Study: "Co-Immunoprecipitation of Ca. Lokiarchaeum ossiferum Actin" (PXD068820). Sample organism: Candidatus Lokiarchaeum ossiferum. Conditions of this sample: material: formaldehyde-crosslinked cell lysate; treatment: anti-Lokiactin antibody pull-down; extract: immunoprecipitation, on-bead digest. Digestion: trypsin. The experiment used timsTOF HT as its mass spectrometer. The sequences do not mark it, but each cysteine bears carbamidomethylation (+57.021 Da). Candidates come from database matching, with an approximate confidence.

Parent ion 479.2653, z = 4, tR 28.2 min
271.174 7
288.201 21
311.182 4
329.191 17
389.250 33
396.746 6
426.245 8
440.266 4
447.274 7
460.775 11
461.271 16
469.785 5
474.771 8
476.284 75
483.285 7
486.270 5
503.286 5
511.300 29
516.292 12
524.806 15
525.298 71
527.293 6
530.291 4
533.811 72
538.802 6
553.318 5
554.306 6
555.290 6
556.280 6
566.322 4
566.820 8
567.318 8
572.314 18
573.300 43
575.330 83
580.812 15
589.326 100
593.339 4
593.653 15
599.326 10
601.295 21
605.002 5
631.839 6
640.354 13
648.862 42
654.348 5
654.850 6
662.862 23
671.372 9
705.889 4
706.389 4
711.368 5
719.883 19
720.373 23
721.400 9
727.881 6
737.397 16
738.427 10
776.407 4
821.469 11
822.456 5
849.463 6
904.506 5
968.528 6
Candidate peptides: {"TARPPLREQQFNSTIR": "very strong, 99%"}
PTMs: none | Molecular formula: C82H136N28O25 | Theoretical neutral mass: 1913.0231 Da | Precursor error: +4.7 ppm | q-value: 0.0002 | Measured neutral mass: 1913.032 Da | Residues whose order the peaks leave open: A2-R3, P5-R7, I15-R16
Assigned peaks:
ion	m/z
y2-NH3	271.174
y2	288.201
b3-H2O	311.182
b3	329.191
y3	389.250
b7 2+	396.746
b4	426.245
b8 2+	461.271
y4	476.284
b9-H2O 2+	516.292
b9 2+	525.298
int. LREQ	527.293
y5-H2O	572.314
y5-NH3	573.300
b10-NH3 2+	580.812
b10 2+	589.326
int. PPLRE	593.339
y15 3+	605.002
b11-NH3 2+	654.348
b11-NH3 2+ isotope	654.850
b11 2+	662.862
b12-NH3 2+	711.368
b12 2+	719.883
y6-NH3	720.373
int. PPLREQ	721.400
y6	737.397
b8-NH3	904.506